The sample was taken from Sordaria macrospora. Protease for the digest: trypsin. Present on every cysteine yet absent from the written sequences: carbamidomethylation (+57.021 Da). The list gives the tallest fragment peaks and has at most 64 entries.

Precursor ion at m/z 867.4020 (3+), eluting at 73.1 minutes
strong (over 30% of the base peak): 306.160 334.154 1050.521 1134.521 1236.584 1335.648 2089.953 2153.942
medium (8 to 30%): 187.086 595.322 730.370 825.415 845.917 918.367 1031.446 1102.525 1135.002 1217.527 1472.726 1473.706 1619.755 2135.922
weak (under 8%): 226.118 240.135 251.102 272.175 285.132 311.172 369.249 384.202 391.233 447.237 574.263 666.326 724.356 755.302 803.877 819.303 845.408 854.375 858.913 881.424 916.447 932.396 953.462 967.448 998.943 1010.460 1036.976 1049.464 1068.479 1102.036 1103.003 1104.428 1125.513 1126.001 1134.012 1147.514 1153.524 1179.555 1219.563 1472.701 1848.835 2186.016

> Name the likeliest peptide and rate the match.
FWLGTM(+15.99)NDFHVGEPQTEGSLYR
Est. probability: 0.99

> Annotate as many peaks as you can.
{"internal PQ": 226.118, "internal FH": 285.132, "a2": 306.160, "b2": 334.154, "internal FHV": 384.202, "b3": 447.237, "y5": 595.322, "y6": 724.356, "y7": 825.415, "y15-H2O^2": 858.913, "y8": 953.462, "y9": 1050.521, "y19-H2O^2": 1068.479, "y20-NH3^2": 1125.513, "y20^2": 1134.012, "y10": 1179.555, "y11-NH3": 1219.563, "y11": 1236.584, "y12": 1335.648, "y13": 1472.701, "y14": 1619.755, "y16": 1848.835, "y19-CH4SO": 2089.953, "y19-H2O": 2135.922, "y19": 2153.942}

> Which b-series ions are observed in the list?
b2 and b3.

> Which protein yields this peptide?
SMP-30/Gluconolactonase/LRE-like region domain-containing protein (SMACR_06488, A0A8S8ZM65), residues 126 to 147.

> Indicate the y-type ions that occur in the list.
y5, y6, y7, y8, y9, y10, y11, y12, y13, y14, y16, y19 and y20.

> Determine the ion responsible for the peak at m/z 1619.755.
The ion y14 gives the peak at m/z 1619.755; it corresponds to the last 14 residues (FHVGEPQTEGSLYR), charge 1+.